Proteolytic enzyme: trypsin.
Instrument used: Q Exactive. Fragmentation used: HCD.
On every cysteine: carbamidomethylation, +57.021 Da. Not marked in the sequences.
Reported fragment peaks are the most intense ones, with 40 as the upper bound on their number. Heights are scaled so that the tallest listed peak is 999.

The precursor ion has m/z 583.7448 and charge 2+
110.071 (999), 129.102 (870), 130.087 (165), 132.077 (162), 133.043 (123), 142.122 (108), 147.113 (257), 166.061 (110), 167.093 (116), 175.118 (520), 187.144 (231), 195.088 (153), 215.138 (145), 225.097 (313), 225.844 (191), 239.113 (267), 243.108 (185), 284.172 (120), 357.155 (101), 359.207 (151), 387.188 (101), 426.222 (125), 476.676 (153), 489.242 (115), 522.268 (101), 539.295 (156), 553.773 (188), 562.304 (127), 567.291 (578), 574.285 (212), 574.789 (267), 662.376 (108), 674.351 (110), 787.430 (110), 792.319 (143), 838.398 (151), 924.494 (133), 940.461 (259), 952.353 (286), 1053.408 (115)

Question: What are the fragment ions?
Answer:
129.102  y1-H2O
952.353  y7
147.113  y1
187.144  a2
130.087  y1-NH3
476.676  y7++
215.138  b2
792.319  y6
133.043  imm C(cam)
1053.408  y8
387.188  y3-H2O
357.155  b3-H2O

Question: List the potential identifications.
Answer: LTCEEEEEK
Assignment confidence: confident, 99%

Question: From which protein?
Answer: SWI/SNF-related matrix-associated actin-dependent regulator of chromatin subfamily A member 2 (SMARCA2, P51531), residues 1294 to 1302 (shared; other genes: 1).

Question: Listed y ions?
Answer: y1, y6, y7 and y8.

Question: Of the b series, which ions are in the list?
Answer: b2.

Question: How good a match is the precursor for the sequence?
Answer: The calculated m/z equals 583.7477; accordingly, the error equals -5.0 ppm.